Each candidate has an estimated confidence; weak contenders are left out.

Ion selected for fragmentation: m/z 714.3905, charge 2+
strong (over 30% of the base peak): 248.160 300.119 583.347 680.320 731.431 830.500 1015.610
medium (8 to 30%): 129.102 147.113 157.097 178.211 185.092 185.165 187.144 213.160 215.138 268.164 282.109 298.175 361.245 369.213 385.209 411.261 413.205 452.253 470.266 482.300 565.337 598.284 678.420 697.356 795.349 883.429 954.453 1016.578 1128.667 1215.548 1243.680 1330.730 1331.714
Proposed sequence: PSDLGQVGEAIITK 0.99
Molecular formula: C62H106N16O22; Theoretical neutral mass: 1426.7668 Da; Precursor mass error: -0.2 ppm; Share of listed intensity explained: 62%; Bonds covered: 11 of 13; Neutral mass: 1426.766 Da
Fragment annotation:
300.119  b3
731.431  y7
830.500  y8
248.160  y2
680.320  b7-NH3
954.453  b10
1243.680  y12
385.209  a4
361.245  y3
185.092  b2
1330.730  y13
215.138  internal-IT
598.284  b6
1128.667  y11
697.356  b7
157.097  a2
413.205  b4
147.113  y1
282.109  b3-H2O
129.102  y1-H2O
883.429  b9
187.144  internal-IT-CO

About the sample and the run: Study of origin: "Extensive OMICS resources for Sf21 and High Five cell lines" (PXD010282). The study's record names Spodoptera frugiperda and Trichoplusia ni. Recorded for this sample: strain: High Five; material: cells; extract: tryptic peptides, high pH reversed-phase prefractionated; method: MaxQuant Andromeda peak list, HCD FTMS. Enzyme used for proteolysis: trypsin. The software merged each recognised isotope cluster into one peak at charge 1.